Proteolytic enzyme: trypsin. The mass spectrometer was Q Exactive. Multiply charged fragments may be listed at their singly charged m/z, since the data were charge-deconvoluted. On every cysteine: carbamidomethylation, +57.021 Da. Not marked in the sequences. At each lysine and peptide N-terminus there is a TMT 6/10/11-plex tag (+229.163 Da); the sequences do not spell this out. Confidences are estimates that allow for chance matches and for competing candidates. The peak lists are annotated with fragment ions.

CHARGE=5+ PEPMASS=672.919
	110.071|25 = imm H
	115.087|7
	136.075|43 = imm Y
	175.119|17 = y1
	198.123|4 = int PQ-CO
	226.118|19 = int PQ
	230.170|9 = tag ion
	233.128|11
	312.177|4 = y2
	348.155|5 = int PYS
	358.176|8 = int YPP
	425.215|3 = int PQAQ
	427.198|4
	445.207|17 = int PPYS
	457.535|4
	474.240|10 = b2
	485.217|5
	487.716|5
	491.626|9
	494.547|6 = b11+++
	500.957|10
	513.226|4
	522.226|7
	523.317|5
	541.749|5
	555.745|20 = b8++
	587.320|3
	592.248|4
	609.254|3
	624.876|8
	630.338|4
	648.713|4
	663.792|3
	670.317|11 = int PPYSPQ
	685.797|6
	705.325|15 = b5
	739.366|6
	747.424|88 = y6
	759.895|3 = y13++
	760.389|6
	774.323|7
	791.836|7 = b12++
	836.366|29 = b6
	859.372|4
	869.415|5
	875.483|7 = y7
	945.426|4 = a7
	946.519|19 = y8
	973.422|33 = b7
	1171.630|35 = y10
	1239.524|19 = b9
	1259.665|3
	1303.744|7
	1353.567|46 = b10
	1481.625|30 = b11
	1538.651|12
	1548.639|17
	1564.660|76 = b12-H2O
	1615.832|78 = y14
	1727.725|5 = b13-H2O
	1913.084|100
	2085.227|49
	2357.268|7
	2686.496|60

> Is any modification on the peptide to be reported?
No, none to report.

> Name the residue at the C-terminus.
Arginine, i.e. R.

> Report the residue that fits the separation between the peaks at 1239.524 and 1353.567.
The gap equals 114.043 and corresponds to asparagine (N), which has a residue mass of 114.043.

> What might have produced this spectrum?
EDSSGMHHENQTYPPYSPQAQPQPIHR
Match probability: 99%

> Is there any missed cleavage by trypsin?
The peptide contains none.

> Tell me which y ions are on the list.
y1, y2, y6, y7, y8, y10, y13 and y14.

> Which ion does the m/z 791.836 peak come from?
It is b12++ at m/z 791.836: the first 12 residues (EDSSGMHHENQT), charge 2+.